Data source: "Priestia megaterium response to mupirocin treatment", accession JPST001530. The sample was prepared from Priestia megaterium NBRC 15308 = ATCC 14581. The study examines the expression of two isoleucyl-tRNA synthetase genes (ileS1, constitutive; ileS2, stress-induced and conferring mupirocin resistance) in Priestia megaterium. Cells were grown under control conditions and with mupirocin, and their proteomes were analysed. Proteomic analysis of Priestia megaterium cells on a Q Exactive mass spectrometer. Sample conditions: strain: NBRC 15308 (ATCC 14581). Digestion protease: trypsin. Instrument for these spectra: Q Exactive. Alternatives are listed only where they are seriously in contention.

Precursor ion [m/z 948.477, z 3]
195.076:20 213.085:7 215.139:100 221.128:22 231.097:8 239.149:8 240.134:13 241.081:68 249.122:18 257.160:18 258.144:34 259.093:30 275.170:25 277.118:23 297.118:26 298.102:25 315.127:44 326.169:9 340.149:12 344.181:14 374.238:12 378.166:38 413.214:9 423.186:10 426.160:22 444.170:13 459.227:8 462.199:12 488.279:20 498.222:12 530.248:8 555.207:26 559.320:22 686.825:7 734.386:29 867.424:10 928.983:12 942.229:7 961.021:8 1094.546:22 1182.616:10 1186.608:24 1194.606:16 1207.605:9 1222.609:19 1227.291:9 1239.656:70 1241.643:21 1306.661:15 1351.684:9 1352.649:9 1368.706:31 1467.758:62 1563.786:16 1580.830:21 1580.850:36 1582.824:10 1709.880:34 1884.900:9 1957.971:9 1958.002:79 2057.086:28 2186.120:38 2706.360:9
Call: TLEEGQEVTFEIVEGNRGPQAANVQK (near certain, 99%)
Mods: none; Elemental formula: C121H195N35O44; Cleavages seen: 17 of 25; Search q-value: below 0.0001; Taxon: Priestia megaterium; Measured neutral mass: 2842.409 Da
Assigned peaks: b(2) at 215.139 | internal-TF-CO at 221.128 | internal-EE-CO at 231.097 | internal-EE-H2O at 241.081 | internal-TF at 249.122 | y(2)-H2O at 257.160 | y(2)-NH3 at 258.144 | internal-EE at 259.093 | y(2) at 275.170 | internal-FE at 277.118 | internal-EGQ-H2O at 297.118 | internal-EGQ at 315.127 | b(3)-H2O at 326.169 | b(3) at 344.181 | y(3) at 374.238 | internal-TFE at 378.166 | internal-ANVQ at 413.214 | internal-EEGQ at 444.170 | y(4) at 488.279 | b(5) at 530.248 | y(5) at 559.320 | y(14)(2+) at 734.386 | y(17)(2+) at 928.983 | y(11) at 1182.616 | y(12)-NH3 at 1222.609 | y(12) at 1239.656 | y(13)-NH3 at 1351.684 | y(13) at 1368.706 | y(14) at 1467.758 | y(15) at 1580.850 | y(16) at 1709.880 | y(18) at 1958.002 | y(19) at 2057.086 | y(20) at 2186.120